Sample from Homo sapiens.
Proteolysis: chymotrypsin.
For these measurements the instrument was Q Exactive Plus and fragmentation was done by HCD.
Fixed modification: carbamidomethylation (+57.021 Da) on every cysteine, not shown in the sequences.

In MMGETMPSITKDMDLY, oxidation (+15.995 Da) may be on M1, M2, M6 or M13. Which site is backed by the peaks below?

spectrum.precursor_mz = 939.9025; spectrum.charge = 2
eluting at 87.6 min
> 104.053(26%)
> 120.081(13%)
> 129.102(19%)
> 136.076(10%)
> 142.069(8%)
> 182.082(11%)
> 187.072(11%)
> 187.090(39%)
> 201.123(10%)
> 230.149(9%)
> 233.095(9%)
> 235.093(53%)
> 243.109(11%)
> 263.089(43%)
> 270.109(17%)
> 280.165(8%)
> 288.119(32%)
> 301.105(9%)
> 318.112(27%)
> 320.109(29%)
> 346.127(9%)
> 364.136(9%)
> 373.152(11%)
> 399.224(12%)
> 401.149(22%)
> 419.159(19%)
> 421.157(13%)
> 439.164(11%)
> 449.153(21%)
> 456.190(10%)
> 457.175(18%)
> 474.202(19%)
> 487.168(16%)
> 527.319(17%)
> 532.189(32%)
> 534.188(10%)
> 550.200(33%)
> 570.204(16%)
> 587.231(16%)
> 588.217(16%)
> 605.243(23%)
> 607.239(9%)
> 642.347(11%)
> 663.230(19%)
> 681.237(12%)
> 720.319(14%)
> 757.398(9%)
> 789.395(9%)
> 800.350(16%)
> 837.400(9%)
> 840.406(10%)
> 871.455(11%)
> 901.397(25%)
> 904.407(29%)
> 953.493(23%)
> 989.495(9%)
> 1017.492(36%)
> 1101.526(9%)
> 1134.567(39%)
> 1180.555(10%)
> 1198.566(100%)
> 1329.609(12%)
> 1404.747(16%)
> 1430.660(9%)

M13 is the site: MMGETMPSITKDM[Oxidation]DLY. b6 at 681.237, y7 at 901.397 and y10 at 1198.566: consistent with M13, not with M6. M13, not M2, is consistent with b2 at 263.089, b5 at 550.200 and y10 at 1198.566. The site that agrees with b2 at 263.089, b5 at 550.200 and y10 at 1198.566 is M13 and not M1.

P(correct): 99%
Matched peaks: 182.08 (y1); 800.35 (y6); 901.40 (y7); 1198.57 (y10); 1329.61 (y11); 1430.66 (y12); 263.09 (b2); 320.11 (b3); 449.15 (b4); 550.20 (b5); 681.24 (b6); 837.40 (y7-64); 1134.57 (y10-64); 1180.56 (y10-18); 532.19 (b5-18); 663.23 (b6-18); 235.09 (a2); 421.16 (a4); 270.11 (GET-18 internal); 288.12 (GET internal); 318.11 (MGE internal); 399.22 (PSIT internal); 419.16 (MGET internal); 527.32 (PSITK internal); 642.35 (PSITKD internal); 104.05 (imm(M)); 136.08 (imm(Y))